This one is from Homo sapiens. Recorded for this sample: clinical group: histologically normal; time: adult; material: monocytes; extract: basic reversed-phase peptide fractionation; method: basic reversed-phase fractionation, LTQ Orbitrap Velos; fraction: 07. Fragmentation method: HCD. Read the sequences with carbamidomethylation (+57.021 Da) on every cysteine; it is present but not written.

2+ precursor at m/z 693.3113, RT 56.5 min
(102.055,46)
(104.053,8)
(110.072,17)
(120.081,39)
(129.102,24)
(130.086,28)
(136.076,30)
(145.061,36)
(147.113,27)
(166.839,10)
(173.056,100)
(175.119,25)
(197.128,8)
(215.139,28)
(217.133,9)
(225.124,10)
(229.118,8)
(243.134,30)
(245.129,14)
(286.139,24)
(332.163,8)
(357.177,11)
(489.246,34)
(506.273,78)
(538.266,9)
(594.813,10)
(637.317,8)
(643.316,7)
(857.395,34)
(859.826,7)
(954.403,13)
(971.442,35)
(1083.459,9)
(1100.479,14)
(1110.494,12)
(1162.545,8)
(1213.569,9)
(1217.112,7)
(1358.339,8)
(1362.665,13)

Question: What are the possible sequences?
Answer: [Carbamyl]-ELENYGMPFSR (prob. 0.99)

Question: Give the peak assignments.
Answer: y1 175.119 | y4 506.273 | y5 637.317 | y7 857.395 | y8 971.442 | y9 1100.479 | y10 1213.569 | b1 173.056 | b2 286.139 | y4-NH3 489.246 | y9-NH3 1083.459 | a1 145.061 | int. LE-CO 215.139 | int. PF-CO 217.133 | int. LE-H2O 225.124 | int. LE 243.134 | int. PF 245.129 | int. PFS 332.163 | int. LEN 357.177 | E immonium 102.055 | M immonium 104.053 | F immonium 120.081 | Y immonium 136.076

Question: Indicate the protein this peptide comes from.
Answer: Succinate dehydrogenase [ubiquinone] flavoprotein subunit, mitochondrial (SDHA, P31040), residues 152 to 162.

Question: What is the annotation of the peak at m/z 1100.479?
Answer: The m/z 1100.479 peak is y9, meaning the last 9 residues (ENYGMPFSR), charge 1+.

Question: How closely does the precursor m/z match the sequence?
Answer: The expected m/z is 693.3114, making the error -0.1 ppm.

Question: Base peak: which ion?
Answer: At m/z 173.056 the ion is b1, which denotes the first residue (E), charge 1+.